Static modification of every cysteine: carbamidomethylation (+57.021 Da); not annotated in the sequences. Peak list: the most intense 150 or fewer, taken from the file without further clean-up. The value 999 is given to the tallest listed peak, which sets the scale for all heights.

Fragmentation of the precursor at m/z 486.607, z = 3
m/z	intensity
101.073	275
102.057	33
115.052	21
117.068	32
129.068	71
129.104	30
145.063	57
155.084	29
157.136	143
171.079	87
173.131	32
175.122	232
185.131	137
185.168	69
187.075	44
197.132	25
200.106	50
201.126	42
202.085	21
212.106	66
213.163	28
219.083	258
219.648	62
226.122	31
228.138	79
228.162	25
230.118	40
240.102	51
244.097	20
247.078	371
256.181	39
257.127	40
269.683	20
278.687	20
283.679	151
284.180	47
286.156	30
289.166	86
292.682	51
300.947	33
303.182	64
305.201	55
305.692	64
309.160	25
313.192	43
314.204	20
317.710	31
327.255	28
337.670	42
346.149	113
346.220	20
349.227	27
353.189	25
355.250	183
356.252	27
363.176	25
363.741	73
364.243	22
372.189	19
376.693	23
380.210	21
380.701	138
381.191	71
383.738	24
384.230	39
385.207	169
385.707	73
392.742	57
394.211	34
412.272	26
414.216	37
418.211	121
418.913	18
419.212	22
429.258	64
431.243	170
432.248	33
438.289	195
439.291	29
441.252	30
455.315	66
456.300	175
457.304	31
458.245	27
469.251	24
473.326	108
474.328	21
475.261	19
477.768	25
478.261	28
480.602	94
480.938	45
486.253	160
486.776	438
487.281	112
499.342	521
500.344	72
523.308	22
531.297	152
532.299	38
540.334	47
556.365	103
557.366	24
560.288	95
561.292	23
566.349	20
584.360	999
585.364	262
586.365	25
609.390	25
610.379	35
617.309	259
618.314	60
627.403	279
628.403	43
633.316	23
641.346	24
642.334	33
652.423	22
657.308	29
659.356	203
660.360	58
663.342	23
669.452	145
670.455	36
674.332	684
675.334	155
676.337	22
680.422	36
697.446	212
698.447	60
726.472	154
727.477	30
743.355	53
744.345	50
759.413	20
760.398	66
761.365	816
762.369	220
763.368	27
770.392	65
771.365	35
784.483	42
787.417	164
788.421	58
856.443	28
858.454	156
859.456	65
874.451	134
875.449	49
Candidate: RVVTQLSGGEQQR
Confidence: high
Alternatives: none in contention
Modified residues: none; Elemental formula: C59H104N22O21; From protein: ABC transporter ATP-binding protein (yclH, A0A1D2LP82); Position in protein: 138-150; Taxon: Brochothrix thermosphacta
Fragment ions:
101.073,immonium Q
102.057,immonium E
115.052,int. GG
117.068,int. SG-CO
145.063,int. SG
173.131,int. VT-CO
175.122,y(1)+
187.075,int. GE
201.126,int. VT
202.085,int. SGG
212.106,int. TQ-H2O
219.648,b(4)-H2O++
230.118,int. TQ
244.097,int. GGE
256.181,b(2)+
257.127,int. QQ
283.679,b(5)-H2O++
284.180,b(5)-H2O++ 13C
286.156,y(2)-NH3+
292.682,b(5)++
303.182,y(2)+
309.160,y(5)++
327.255,a(3)+
337.670,y(6)++
349.227,b(6)++
355.250,b(3)+
356.252,b(3)+ 13C
381.191,y(7)++
383.738,b(7)-H2O++
384.230,b(7)-NH3++
392.742,b(7)++
414.216,y(3)-NH3+
431.243,y(3)+
432.248,y(3)+ 13C
438.289,b(4)-H2O+
439.291,b(4)-H2O+ 13C
441.252,b(9)-NH3++
456.300,b(4)+
457.304,b(4)+ 13C
480.602,p-H2O+++
480.938,p-H2O+++ 13C
556.365,a(5)+
557.366,a(5)+ 13C
560.288,y(4)+
561.292,y(4)+ 13C
566.349,b(5)-H2O+
584.360,b(5)+
585.364,b(5)+ 13C
586.365,b(5)+ 13C2
617.309,y(5)+
618.314,y(5)+ 13C
657.308,y(6)-NH3+
669.452,a(6)+
670.455,a(6)+ 13C
674.332,y(6)+
675.334,y(6)+ 13C
676.337,y(6)+ 13C2
680.422,b(6)-NH3+
697.446,b(6)+
698.447,b(6)+ 13C
743.355,y(7)-H2O+
744.345,y(7)-NH3+
761.365,y(7)+
762.369,y(7)+ 13C
763.368,y(7)+ 13C2
784.483,b(7)+
856.443,y(8)-H2O+
874.451,y(8)+
875.449,y(8)+ 13C
Further peaks fit a co-eluting peptide: DMVQPVKR [z=2] - b(2)+ 247.078, b(3)+ 346.149, y(4)+ 499.342, y(5)+ 627.403, y(6)+ 726.472

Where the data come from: Recorded for this sample: material: bacterial cells; medium: meat simulation medium; time: exponential growth phase. Digestion enzyme: trypsin. Fragmentation by HCD; spectra measured on Q Exactive HF-X.